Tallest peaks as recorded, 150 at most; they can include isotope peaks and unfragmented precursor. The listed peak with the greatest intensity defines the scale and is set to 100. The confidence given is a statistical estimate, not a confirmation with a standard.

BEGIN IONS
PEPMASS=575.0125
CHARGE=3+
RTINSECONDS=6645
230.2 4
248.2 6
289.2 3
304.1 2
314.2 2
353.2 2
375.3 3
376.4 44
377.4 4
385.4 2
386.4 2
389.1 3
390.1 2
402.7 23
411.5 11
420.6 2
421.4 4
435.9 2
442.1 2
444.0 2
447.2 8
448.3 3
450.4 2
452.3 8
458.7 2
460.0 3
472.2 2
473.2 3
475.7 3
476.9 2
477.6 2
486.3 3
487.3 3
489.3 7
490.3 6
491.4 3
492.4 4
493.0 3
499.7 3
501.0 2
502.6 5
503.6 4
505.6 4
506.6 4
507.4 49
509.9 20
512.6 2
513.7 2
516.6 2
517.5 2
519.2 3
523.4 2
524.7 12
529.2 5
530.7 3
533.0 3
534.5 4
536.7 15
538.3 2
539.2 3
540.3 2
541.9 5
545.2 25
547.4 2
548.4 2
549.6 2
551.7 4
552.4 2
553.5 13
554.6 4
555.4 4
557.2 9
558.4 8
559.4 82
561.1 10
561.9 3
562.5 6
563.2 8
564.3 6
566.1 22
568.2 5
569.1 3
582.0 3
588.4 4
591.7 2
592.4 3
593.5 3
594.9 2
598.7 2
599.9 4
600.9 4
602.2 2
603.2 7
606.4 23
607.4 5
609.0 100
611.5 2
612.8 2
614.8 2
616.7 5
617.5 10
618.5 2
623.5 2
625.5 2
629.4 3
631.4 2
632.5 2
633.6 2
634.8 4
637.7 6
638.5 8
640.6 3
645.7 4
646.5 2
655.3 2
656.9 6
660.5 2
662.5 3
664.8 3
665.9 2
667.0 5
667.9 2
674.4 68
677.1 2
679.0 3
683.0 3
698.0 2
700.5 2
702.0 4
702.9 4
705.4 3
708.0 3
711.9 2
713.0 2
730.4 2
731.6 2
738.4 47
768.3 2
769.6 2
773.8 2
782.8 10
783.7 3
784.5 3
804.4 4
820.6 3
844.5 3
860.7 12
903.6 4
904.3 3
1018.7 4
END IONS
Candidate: (tmt)-TFK(ac)GVVDVVMK(tmt)
Confidence: 98%
Modifications: a TMT 6/10/11-plex tag on the N-terminus, acetylation on K3 and a TMT 6/10/11-plex tag on K11
Elemental formula: C74[13C]8H137N15[15N]2O20S
Precursor error: +0.1 ppm
Matched intensity: 42%
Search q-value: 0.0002
Organism: Homo sapiens
Residues whose order the peaks leave open: T1-V5, D7-V8
Ions assigned: 376.4: y1+ +K(tmt), 507.4: y2+ +M, 606.4: y3+ +V, 820.6: y5+ +DV, 402.7: b5++, 903.6: b6+ +V, 452.3: b6++, 559.4: b8++ +DV, 609.0: b9++ +V, 674.4: b10++ +M, 509.9: y7++ or b7++, 377.4: y1+ isotope, 607.4: y3+ isotope

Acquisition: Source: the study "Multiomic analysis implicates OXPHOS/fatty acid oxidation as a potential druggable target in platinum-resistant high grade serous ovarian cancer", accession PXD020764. The sample derives from Homo sapiens. Experimental condition: material: cells; health: high grade serous ovarian cancer; extract: acetyl-lysine peptide enrichment (acetylome); multiplexed conditions: cell line pairs (platinum-sensitive and resistant), carboplatin 8 h, 24 h or vehicle, plus bridge channel. Proteins were subjected to digestion with trypsin. Which instrument and fragmentation? Orbitrap Fusion and CID. Low-resolution MS/MS; allow 0.5 m/z on fragment masses.